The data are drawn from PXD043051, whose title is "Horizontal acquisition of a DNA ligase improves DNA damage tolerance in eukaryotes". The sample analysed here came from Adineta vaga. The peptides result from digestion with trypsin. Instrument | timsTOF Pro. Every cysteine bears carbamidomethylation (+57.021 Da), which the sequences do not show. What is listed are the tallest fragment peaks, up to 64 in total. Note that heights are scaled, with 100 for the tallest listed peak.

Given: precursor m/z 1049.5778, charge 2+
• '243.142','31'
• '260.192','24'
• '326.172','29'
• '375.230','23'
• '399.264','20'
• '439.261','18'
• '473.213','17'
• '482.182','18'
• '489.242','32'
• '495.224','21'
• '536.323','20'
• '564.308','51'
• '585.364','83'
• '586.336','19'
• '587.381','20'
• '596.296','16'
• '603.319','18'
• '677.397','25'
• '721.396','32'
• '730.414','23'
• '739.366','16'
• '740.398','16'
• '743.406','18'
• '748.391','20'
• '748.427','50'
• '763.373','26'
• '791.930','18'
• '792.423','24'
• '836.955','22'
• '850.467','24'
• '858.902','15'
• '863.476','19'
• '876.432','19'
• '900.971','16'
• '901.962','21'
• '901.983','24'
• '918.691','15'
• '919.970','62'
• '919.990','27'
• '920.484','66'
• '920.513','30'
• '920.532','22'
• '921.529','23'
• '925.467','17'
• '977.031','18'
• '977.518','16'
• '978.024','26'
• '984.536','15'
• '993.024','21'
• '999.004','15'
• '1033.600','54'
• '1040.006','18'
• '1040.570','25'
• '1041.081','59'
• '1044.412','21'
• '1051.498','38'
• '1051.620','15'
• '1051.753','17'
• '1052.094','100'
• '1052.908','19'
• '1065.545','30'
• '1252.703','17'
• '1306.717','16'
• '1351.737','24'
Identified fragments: {"260.192": "y2+", "375.230": "y3+", "585.364": "y5+", "748.427": "y6+", "1065.545": "y9+", "1306.717": "y11+", "900.971": "y15++", "993.024": "y17++", "792.423": "b7+", "920.513": "b8+", "1033.600": "b9+", "919.990": "b16++", "730.414": "y6-H2O+", "984.536": "y17-NH3++", "748.391": "b13-H2O++", "1040.570": "precursor-H2O++", "1041.081": "precursor-NH3++", "326.172": "int(PLD)"}
Top hit: IALDHLEKISETYPLDLK (0.99)
PTMs: none | Calculated mass: 2097.1358 Da | Precursor error: +2.5 ppm | Share of listed intensity explained: 33% | Bonds covered: 9 of 17 | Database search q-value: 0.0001 | Neutral mass: 2097.141 Da | Residues the ladder does not order: A2-L3, D4-E7, S10-T12, P14-L15, L17-K18